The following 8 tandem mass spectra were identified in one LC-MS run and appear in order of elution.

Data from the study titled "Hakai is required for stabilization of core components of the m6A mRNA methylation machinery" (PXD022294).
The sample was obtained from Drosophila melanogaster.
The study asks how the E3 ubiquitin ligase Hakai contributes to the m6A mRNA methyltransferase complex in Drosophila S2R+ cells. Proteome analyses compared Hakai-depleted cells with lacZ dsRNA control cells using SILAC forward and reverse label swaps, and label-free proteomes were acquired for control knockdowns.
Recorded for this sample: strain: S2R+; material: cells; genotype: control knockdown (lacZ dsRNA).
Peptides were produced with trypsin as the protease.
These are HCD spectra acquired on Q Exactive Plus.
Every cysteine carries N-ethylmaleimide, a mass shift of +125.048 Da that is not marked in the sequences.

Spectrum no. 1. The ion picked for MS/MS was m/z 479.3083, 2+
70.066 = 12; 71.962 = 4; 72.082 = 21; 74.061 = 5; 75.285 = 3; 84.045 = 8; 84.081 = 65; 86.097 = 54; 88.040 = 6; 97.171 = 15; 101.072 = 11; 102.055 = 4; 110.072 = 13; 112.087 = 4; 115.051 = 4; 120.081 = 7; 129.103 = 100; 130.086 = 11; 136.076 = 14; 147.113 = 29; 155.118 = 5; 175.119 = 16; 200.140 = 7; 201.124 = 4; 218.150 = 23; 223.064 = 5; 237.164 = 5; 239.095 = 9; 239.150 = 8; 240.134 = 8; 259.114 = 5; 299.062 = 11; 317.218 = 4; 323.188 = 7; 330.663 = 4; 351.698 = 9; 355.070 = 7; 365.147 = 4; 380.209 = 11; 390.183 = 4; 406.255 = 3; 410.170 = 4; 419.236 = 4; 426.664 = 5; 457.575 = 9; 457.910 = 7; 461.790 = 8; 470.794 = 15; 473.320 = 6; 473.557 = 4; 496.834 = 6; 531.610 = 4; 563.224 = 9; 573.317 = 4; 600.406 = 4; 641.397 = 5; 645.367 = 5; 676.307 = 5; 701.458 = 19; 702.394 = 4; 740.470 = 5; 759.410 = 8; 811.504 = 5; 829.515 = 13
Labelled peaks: 72.08 -> immonium V, 74.06 -> immonium T, 84.05 -> immonium Q-NH3, 84.08 -> immonium K-NH3, 86.10 -> immonium L/I, 101.07 -> immonium Q, 129.10 -> y1-H2O, 130.09 -> y1-NH3, 147.11 -> y1, 200.14 -> y2-H2O, 201.12 -> y2-NH3, 218.15 -> y2, 239.15 -> b2-H2O, 240.13 -> b2-NH3, 317.22 -> y3, 406.26 -> b8++, 470.79 -> precursor-NH3++, 600.41 -> y6, 641.40 -> b6, 701.46 -> y7, 740.47 -> b7, 811.50 -> b8, 829.52 -> y8
Suggested sequence: KQTAVLVAK - 99%
Molecular formula: C43H80N12O12
Error: +0.2 ppm
Source protein: RE01412p (Grip163, Q8MT65)
Order taken from the database: A4-L6
Further peaks fit a co-eluting peptide: DRM[Oxidation]GSIGGGDGIKR/3 at m/z 478.91, with 175.12 -> y1, 473.32 -> y4, 563.22 -> b5, 645.37 -> y6, 676.31 -> b6, 702.39 -> y7, 759.41 -> y8

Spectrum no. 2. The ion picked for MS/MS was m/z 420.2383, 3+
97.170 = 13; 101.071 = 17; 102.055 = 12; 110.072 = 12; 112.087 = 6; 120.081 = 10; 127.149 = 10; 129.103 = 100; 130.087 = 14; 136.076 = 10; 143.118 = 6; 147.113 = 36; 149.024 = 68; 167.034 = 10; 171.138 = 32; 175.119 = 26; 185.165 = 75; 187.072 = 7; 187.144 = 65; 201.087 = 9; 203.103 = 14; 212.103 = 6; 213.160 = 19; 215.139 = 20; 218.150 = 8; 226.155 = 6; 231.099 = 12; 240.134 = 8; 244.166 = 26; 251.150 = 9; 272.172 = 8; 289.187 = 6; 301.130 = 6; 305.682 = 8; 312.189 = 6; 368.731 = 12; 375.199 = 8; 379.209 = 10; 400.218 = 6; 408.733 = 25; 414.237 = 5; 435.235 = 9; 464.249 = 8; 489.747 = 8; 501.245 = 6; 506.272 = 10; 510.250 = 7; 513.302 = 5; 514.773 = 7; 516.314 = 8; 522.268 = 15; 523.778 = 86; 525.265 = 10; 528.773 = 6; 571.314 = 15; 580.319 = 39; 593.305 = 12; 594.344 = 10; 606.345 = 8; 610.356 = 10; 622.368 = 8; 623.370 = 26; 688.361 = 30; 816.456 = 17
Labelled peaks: 101.07 -> immonium Q, 102.06 -> immonium E, 129.10 -> y1-H2O, 130.09 -> y1-NH3, 147.11 -> y1, 185.17 -> a2, 213.16 -> b2, 218.15 -> y2, 289.19 -> y3, 305.68 -> b6-H2O++, 400.22 -> y4-NH3, 408.73 -> y8++, 414.24 -> precursor-H2O+++, 464.25 -> y9-H2O++, 514.77 -> y10-H2O++, 516.31 -> y5, 523.78 -> y10++, 571.31 -> y11-H2O++, 580.32 -> y11++, 610.36 -> b6-H2O, 688.36 -> y7, 816.46 -> y8
Suggested sequence: VLTEKGDVQAAK - 99%
Molecular formula: C54H95N15O19
Error: +0.2 ppm
Source protein: Isoform E of Protein suppressor of forked (su(f), P25991-4)
Order taken from the database: T3-E4, G6-D7, V8-Q9

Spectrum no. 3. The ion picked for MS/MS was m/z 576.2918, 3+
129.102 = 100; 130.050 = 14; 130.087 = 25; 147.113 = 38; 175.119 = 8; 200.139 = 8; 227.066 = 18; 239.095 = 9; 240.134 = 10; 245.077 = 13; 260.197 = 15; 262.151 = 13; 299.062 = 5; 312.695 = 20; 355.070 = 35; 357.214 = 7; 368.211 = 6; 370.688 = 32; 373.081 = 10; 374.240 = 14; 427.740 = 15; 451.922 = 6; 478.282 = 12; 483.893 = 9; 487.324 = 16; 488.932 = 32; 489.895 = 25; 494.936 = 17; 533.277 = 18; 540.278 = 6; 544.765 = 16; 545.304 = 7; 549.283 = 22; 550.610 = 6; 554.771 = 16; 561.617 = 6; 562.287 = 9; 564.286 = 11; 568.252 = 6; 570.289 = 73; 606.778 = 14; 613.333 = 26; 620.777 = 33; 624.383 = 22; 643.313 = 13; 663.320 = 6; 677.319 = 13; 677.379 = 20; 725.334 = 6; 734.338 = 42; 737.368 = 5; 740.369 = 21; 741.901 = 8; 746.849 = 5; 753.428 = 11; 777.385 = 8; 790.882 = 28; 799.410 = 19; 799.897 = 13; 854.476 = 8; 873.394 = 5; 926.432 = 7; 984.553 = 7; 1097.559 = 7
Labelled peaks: 129.10 -> y1-H2O, 130.05 -> b1, 130.09 -> y1-NH3, 147.11 -> y1, 227.07 -> b2-H2O, 245.08 -> b2, 260.20 -> y2, 312.70 -> y5++, 357.21 -> y3-NH3, 368.21 -> y6-H2O++, 374.24 -> y3, 427.74 -> y7++, 451.92 -> y12+++, 487.32 -> y4, 494.94 -> y13+++, 533.28 -> y14+++, 540.28 -> y10-H2O++, 549.28 -> y10++, 570.29 -> precursor-H2O+++, 613.33 -> y11++, 620.78 -> b11++, 624.38 -> y5, 677.32 -> b12++, 677.38 -> y12++, 725.33 -> b13-H2O++, 734.34 -> b13++, 741.90 -> y13++, 753.43 -> y6, 790.88 -> b14++, 799.41 -> y14++, 854.48 -> y7, 873.39 -> b8, 1097.56 -> y10
Suggested sequence: [Acetyl]-SDEKKGGETEHINLK - 99%
Molecular formula: C72H119N21O28
Error: +0.1 ppm
Source protein: Small ubiquitin-related modifier (Sumo, O97102)
Order taken from the database: G6-E8

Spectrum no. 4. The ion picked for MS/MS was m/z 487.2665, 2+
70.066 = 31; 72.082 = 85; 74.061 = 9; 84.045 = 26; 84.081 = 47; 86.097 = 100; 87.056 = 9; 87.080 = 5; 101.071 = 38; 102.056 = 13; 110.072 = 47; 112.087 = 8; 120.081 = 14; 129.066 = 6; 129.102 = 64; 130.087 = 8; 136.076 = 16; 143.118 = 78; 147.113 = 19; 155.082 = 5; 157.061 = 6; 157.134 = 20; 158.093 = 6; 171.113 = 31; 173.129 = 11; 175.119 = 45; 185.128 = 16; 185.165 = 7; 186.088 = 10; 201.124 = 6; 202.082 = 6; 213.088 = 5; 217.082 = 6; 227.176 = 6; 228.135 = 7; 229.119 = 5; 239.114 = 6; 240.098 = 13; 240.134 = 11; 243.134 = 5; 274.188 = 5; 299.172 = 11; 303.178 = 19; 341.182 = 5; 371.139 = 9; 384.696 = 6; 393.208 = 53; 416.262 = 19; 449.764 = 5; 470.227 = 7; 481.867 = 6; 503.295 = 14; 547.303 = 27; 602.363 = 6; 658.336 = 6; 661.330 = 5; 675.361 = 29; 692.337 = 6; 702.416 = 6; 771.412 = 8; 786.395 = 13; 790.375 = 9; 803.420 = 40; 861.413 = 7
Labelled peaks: 72.08 -> immonium V, 84.05 -> immonium Q-NH3, 86.10 -> immonium L/I, 101.07 -> immonium Q, 112.09 -> immonium R-NH3, 143.12 -> a2, 158.09 -> y1-NH3, 171.11 -> b2, 175.12 -> y1, 228.14 -> internal VQ, 299.17 -> b3, 303.18 -> y2, 416.26 -> y3, 547.30 -> y4, 658.34 -> y5-NH3, 675.36 -> y5, 786.40 -> y6-NH3, 803.42 -> y6
Suggested sequence: AVQQMLQR - 99%
Molecular formula: C40H72N14O12S
Error: +1.0 ppm
Source protein: Nuclear pore complex protein Nup98-Nup96 (Nup98-96, Q9VCH5)
Order taken from the database: A1-V2

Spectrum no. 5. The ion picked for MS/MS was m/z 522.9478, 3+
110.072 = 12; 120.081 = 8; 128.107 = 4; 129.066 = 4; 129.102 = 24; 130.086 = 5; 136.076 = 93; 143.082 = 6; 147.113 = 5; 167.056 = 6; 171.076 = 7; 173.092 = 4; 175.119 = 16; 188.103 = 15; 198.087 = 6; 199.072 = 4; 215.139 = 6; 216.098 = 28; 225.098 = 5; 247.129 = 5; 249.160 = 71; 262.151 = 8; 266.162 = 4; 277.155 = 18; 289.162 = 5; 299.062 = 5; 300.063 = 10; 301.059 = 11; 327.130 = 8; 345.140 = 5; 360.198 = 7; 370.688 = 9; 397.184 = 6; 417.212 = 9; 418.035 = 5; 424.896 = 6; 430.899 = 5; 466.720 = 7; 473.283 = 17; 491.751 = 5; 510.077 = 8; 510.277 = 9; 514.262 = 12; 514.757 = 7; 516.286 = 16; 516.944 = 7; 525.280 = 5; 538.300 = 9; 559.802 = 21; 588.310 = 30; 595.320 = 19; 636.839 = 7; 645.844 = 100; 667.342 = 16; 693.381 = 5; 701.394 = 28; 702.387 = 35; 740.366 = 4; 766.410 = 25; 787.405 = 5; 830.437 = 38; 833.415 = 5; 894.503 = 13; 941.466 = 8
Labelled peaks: 110.07 -> immonium H, 136.08 -> immonium Y, 173.09 -> internal TA, 175.12 -> y1, 215.14 -> internal LT, 225.10 -> internal SH, 249.16 -> a2, 262.15 -> y2, 266.16 -> internal HK, 277.16 -> b2, 397.18 -> internal TASH, 430.90 -> y11+++, 516.29 -> y8++, 516.94 -> precursor-H2O+++, 538.30 -> y4, 559.80 -> y9++, 595.32 -> y10++, 636.84 -> y11-H2O++, 645.84 -> y11++, 667.34 -> y5, 693.38 -> y12-H2O++, 702.39 -> y12++, 766.41 -> y6, 894.50 -> y7
Suggested sequence: YLTASHKVEIYSR - 99%
Molecular formula: C71H111N19O21
Error: +0.9 ppm
Source protein: Fanconi anemia group D2 protein homolog (Fancd2, Q8MYL1)
Order taken from the database: I10-Y11
Further peaks fit a co-eluting peptide: NTELDLANR/2 at m/z 523.27, with 216.10 -> b2, 289.16 -> y2, 345.14 -> b3, 360.20 -> y3, 473.28 -> y4, 588.31 -> y5, 701.39 -> y6, 830.44 -> y7

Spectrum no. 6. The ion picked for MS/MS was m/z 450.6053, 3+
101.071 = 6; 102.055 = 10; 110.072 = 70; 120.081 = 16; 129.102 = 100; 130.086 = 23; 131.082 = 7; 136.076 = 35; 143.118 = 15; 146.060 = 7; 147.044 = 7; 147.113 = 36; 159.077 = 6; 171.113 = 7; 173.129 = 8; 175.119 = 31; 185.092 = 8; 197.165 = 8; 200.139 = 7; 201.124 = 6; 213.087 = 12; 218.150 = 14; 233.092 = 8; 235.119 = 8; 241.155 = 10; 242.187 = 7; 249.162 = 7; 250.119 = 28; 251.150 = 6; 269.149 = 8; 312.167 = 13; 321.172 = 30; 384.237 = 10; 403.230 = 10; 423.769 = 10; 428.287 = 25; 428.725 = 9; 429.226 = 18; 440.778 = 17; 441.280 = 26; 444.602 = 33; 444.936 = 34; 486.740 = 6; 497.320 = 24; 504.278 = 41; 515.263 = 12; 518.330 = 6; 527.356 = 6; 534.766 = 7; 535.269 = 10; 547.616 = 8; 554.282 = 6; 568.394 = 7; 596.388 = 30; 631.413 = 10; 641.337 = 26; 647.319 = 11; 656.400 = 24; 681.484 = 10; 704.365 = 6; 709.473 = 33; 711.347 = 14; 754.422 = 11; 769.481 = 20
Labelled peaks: 101.07 -> immonium Q, 102.06 -> immonium E, 110.07 -> immonium H, 120.08 -> b2-NH3++, 175.12 -> y1, 249.16 -> b4++, 312.17 -> y5-H2O++, 321.17 -> y5++, 384.24 -> b3, 403.23 -> y3, 423.77 -> b7++, 444.60 -> precursor-H2O+++, 444.94 -> precursor-H2O+++ iso1, 497.32 -> b4, 504.28 -> y4, 568.39 -> a5, 596.39 -> b5, 641.34 -> y5, 709.47 -> b6, 754.42 -> y6
Suggested sequence: RVQLVIHTVER - 99%
Molecular formula: C59H104N20O16
Error: +0.1 ppm
Source protein: Importin-13 (cdm, Q9VEC5)
Order taken from the database: R1-Q3, V9-E10
Further peaks fit a co-eluting peptide: KLEVPLAK/2 at m/z 449.29, with 147.11 -> y1, 218.15 -> y2, 242.19 -> b2, 428.29 -> y4, 527.36 -> y5, 656.40 -> y6, 769.48 -> y7

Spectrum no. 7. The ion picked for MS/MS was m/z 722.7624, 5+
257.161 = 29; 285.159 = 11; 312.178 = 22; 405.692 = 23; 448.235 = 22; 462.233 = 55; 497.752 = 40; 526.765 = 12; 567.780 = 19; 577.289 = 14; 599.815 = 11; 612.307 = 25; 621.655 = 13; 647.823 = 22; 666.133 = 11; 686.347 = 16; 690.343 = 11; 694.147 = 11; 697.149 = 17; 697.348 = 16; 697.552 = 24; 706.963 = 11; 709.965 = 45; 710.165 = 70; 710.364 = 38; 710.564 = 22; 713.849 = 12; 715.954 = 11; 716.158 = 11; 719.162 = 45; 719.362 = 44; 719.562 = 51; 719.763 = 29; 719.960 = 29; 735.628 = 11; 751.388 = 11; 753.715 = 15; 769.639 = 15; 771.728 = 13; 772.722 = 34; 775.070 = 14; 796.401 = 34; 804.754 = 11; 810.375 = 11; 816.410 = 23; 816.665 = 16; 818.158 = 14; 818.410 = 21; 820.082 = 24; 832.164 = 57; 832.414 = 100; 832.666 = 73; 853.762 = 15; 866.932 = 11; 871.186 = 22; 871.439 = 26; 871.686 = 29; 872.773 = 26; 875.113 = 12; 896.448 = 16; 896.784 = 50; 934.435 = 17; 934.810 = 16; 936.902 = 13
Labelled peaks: 257.16 -> a4, 285.16 -> b4, 312.18 -> y2, 405.69 -> b9++, 462.23 -> b10++, 497.75 -> b11++, 567.78 -> b13-H2O++, 612.31 -> b14++, 621.66 -> b21+++, 647.82 -> b15++, 697.15 -> y35^5, 697.35 -> y35^5 iso1, 697.55 -> y35^5 iso2, 709.97 -> precursor-CH4SO^5, 710.17 -> precursor-CH4SO^5 iso1, 710.36 -> precursor-CH4SO^5 iso2, 710.56 -> precursor-CH4SO^5 iso3, 719.16 -> precursor-H2O^5, 719.36 -> precursor-NH3^5, 719.56 -> precursor-NH3^5 iso1, 719.76 -> precursor-NH3^5 iso2, 719.96 -> precursor-NH3^5 iso3, 753.72 -> y21+++, 772.72 -> y22+++, 796.40 -> y23+++, 810.38 -> b9, 816.41 -> b19-H2O++, 820.08 -> y24+++, 853.76 -> y25+++, 872.77 -> y26+++, 896.45 -> y27+++, 896.78 -> y27+++ iso1, 934.44 -> y7
Suggested sequence: GAGVGGHHHLAGTAAGANIGRPGVGASVM[Oxidation]VSYDKEHR - 90%
Molecular formula: C152H241N53O48S
Error: -0.3 ppm
Source protein: Paired amphipathic helix protein Sin3a (Sin3A, A0A0B4K765)
Order taken from the database: G1-A2, G3-V4, G5-H9, A17-R21, P22-V30, S31-E35, H36-R37

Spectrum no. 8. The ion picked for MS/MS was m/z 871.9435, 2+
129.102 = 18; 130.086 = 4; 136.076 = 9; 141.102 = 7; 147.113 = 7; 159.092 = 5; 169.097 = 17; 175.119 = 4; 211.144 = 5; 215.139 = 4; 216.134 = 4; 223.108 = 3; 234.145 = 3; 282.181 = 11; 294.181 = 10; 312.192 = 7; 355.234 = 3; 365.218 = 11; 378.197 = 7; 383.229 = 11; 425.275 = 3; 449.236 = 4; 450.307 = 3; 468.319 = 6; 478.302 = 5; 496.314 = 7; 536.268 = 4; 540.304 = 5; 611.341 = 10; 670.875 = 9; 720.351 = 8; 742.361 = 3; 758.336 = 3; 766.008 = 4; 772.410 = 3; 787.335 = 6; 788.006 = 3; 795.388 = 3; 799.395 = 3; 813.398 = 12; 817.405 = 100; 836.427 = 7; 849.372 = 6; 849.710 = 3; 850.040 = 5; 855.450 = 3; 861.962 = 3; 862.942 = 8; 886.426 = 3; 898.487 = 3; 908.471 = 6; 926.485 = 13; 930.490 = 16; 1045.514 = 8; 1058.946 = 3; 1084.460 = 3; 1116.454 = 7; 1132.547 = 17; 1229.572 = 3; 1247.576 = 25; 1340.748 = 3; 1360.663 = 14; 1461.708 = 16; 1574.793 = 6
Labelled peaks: 129.10 -> y1-H2O, 130.09 -> y1-NH3, 141.10 -> a2, 147.11 -> y1, 169.10 -> b2, 211.14 -> internal PL, 215.14 -> internal LT, 216.13 -> y2-H2O, 234.15 -> y2, 282.18 -> b3, 294.18 -> internal PLT-H2O, 312.19 -> internal PLT, 355.23 -> a4, 365.22 -> b4-H2O, 378.20 -> y4, 383.23 -> b4, 425.28 -> internal PLTL, 449.24 -> y5, 468.32 -> a5, 478.30 -> b5-H2O, 496.31 -> b5, 536.27 -> y6, 540.30 -> internal PLTLD, 611.34 -> b6, 720.35 -> y8, 795.39 -> b8-H2O, 799.40 -> y9-H2O, 813.40 -> b8, 817.41 -> y9, 836.43 -> y17++, 862.94 -> precursor-H2O++, 898.49 -> a9, 908.47 -> b9-H2O, 926.49 -> b9, 930.49 -> y10, 1045.51 -> y11, 1132.55 -> y12, 1229.57 -> y13-H2O, 1247.58 -> y13, 1360.66 -> y14, 1461.71 -> y15, 1574.79 -> y16
Suggested sequence: APLTLDSDLPPSSAGSSK - 99%
Molecular formula: C74H123N19O29
Error: -0.6 ppm
Source protein: Without children, isoform B (woc, A8JRE3)
Order taken from the database: P11-S12, G15-S16